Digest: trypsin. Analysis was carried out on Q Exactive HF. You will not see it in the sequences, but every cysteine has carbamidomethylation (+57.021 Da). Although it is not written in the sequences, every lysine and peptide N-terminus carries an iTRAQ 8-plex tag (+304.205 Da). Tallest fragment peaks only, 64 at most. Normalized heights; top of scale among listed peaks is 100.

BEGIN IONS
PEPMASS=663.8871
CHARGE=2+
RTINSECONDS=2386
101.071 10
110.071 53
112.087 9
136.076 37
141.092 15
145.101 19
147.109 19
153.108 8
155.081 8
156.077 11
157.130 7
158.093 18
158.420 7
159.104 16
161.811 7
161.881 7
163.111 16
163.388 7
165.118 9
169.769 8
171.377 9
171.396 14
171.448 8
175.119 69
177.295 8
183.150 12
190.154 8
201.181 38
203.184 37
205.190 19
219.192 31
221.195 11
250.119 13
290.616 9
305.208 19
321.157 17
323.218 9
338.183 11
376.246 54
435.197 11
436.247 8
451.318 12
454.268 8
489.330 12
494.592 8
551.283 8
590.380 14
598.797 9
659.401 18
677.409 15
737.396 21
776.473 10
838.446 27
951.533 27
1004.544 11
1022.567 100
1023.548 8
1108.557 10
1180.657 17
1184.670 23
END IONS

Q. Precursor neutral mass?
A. Evaluating 2 × (m/z − 1.00728) gives 1325.760 Da.

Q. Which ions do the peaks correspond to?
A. 175.119 is y1; 376.246 is b1; 136.076 is imm. Y; 838.446 is y7; 951.533 is y8; 737.396 is y6; 659.401 is b4-18; 158.093 is y1-17; 321.157 is y2-17; 677.409 is b4; 590.380 is b3; 489.330 is b2; 435.197 is y3-17; 338.183 is y2; 776.473 is b5; 112.087 is imm. R-17; 551.283 is y4

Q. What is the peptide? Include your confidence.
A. ALTSVVNYR (99%)

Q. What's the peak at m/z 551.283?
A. The signal at m/z 551.283 is annotated y4: the last 4 residues (VNYR), charge 1+.